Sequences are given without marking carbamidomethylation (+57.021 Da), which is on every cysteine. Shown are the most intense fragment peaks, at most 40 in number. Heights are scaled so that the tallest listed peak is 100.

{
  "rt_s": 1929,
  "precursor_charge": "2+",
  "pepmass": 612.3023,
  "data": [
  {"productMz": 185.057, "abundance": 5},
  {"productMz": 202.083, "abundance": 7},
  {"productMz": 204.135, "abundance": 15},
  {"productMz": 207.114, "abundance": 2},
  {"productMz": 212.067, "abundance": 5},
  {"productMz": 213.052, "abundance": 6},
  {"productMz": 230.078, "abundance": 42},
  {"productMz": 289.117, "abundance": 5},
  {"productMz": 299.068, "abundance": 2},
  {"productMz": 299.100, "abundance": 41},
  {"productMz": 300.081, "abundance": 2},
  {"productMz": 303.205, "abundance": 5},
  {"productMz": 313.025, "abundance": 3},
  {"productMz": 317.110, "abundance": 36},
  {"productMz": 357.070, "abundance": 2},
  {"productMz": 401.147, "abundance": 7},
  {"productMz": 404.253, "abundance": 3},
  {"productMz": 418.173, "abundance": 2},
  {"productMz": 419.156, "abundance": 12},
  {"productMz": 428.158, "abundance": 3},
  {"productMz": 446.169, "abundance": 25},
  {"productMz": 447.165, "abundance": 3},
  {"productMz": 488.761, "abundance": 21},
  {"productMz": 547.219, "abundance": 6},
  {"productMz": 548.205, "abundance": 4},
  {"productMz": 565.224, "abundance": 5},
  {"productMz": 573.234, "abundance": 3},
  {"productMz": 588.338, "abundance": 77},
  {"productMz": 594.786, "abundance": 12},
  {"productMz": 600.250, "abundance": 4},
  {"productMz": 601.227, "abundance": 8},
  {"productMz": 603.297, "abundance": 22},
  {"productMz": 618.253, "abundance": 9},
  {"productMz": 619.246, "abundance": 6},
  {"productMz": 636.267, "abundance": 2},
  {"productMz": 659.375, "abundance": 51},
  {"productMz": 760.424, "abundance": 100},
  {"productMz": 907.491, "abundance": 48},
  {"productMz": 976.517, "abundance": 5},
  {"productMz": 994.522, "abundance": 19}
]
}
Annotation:
y2 +GK: 204.14
y3 +V: 303.21
y4 +T: 404.25
y6 +PS: 588.34
y7 +A: 659.38
y8 +T: 760.42
y9 +F: 907.49
y10 +S: 994.52
b2 +N(deam)N: 230.08
b3 +S: 317.11
b5 +FT: 565.22
b6 +A: 636.27
y10-H2O: 976.52
y10-H2O++: 488.76
b2-H2O: 212.07
b2-NH3: 213.05
b3-H2O: 299.10
b3-NH3: 300.08
b4-H2O: 446.17
b5-H2O: 547.22
b5-NH3: 548.21
b6-H2O: 618.25
a2: 202.08
a3: 289.12
p-H2O++: 603.30
Top hit: N(deam)NSFTAPSTVGK
Certainty: likely
Runners-up: NN(deam)SFTAPSTVGK [unlikely]
Same sequence; the site is what is uncertain.
Protein match: Poly(A)-specific ribonuclease PARN (PARN, O95453)
Measured neutral mass: 1222.590 Da

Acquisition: The specimen is from Homo sapiens. Proteolytic enzyme: trypsin. The data were collected using HCD fragmentation.